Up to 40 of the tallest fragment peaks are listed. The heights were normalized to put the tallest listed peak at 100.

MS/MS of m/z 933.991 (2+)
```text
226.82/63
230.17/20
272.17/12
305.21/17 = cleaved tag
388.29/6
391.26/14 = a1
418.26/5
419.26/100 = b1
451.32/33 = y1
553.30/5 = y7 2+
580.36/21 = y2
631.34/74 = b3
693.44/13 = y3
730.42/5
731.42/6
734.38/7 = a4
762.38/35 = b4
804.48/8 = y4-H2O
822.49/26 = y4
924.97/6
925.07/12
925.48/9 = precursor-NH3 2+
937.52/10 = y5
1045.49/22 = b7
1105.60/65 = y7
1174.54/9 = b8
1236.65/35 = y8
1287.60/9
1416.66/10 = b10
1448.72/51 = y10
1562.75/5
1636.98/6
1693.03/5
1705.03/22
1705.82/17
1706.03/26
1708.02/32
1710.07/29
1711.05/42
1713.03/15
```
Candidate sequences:
  [+304.2071]-NPDMPADELEK[+304.2071] [0.99]
Theoretical neutral mass: 1865.9690 Da
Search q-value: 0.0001
Order not shown by the fragments: P2-D3, P5-A6

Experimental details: Protease: trypsin. The instrument in this experiment was Orbitrap Fusion Lumos.